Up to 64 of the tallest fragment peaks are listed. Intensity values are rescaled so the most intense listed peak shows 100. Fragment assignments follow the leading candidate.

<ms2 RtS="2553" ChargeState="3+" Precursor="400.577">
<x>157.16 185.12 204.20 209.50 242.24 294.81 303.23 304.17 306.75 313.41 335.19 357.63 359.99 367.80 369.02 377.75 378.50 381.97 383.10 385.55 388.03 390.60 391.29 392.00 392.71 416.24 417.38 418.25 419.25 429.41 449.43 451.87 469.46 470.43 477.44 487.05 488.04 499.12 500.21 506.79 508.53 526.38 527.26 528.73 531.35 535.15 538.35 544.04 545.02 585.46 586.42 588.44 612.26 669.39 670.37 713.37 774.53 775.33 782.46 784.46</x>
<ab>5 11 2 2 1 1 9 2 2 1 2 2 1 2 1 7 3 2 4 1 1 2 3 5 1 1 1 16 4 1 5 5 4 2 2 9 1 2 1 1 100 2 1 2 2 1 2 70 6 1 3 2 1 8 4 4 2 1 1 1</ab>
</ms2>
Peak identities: y3 (303.23), y4 (418.25), y6 (588.44), y9^2+ (451.87), y10^2+ (508.53), y11^2+ (544.04), b2 (185.12), b7 (669.39), b8^2+ (392.00), b9^2+ (449.43), a2 (157.16), y4 iso1 (419.25), b7 iso1 (670.37)
Best hit: IALKDAGIDVGK
Match probability: 0.99
Other candidates: -
Molecular formula: C53H94N14O17 | Calculated mass: 1198.6921 Da | Intensity explained: 71% | Bonds covered: 7 of 11 | Neutral mass: 1198.709 Da | Residues the ladder does not order: K4-A6, V10-K12

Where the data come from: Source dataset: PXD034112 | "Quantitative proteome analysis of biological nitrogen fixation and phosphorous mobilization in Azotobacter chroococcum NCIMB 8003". Sample conditions: organism: Azotobacter chroococcum; strain: NCIMB 8003; material: cells. Enzymatic digestion was performed using trypsin. The fragmentation method was CID, and the measurements were made on Orbitrap Fusion. Fragments were measured at unit resolution, so match them within 0.5 m/z.